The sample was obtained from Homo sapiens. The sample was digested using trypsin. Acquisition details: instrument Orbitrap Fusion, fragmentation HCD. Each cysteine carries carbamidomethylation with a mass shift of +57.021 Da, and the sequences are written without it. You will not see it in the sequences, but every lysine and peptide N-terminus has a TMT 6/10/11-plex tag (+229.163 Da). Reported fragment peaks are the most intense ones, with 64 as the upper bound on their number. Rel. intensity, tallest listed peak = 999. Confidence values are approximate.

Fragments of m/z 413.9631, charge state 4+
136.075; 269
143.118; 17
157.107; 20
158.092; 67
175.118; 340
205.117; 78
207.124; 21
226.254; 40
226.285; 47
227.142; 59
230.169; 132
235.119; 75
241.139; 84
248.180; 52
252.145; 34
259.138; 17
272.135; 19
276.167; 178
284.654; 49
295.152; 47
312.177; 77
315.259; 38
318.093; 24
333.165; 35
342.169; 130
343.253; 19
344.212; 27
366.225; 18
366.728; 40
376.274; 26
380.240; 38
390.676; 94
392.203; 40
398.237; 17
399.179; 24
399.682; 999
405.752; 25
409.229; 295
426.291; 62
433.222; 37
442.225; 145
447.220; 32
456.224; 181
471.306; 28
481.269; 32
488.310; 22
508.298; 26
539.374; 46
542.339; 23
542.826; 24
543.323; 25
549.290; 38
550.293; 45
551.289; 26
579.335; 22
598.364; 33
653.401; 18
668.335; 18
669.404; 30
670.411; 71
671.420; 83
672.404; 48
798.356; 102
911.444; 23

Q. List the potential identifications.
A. GGHSDDLYAVPHR (confidence 0.99)

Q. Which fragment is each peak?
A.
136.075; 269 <immonium Y>
143.118; 17 <?>
157.107; 20 <y1-18>
158.092; 67 <y1-17>
175.118; 340 <y1>
205.117; 78 <y3^2+>
207.124; 21 <int. PH-28>
226.254; 40 <?>
226.285; 47 <?>
227.142; 59 <?>
230.169; 132 <whole tag>
235.119; 75 <int. PH>
241.139; 84 <b3^2+>
248.180; 52 <?>
252.145; 34 <?>
259.138; 17 <?>
272.135; 19 <?>
276.167; 178 <?>
284.654; 49 <b4^2+>
295.152; 47 <y2-17>
312.177; 77 <y2>
315.259; 38 <?>
318.093; 24 <int. SDD>
333.165; 35 <b5-18^2+>
342.169; 130 <b5^2+>
343.253; 19 <?>
344.212; 27 <b2>
366.225; 18 <?>
366.728; 40 <?>
376.274; 26 <?>
380.240; 38 <?>
390.676; 94 <b6-18^2+>
392.203; 40 <y3-17>
398.237; 17 <?>
399.179; 24 <?>
399.682; 999 <b6^2+>
405.752; 25 <?>
409.229; 295 <y3>
426.291; 62 <?>
433.222; 37 <?>
442.225; 145 <?>
447.220; 32 <b7-18^2+>
456.224; 181 <b7^2+>
471.306; 28 <?>
481.269; 32 <b3>
488.310; 22 <?>
508.298; 26 <y4>
539.374; 46 <?>
542.339; 23 <?>
542.826; 24 <?>
543.323; 25 <?>
549.290; 38 <?>
550.293; 45 <b4-18>
551.289; 26 <?>
579.335; 22 <y5>
598.364; 33 <?>
653.401; 18 <?>
668.335; 18 <?>
669.404; 30 <?>
670.411; 71 <?>
671.420; 83 <?>
672.404; 48 <?>
798.356; 102 <b6>
911.444; 23 <b7>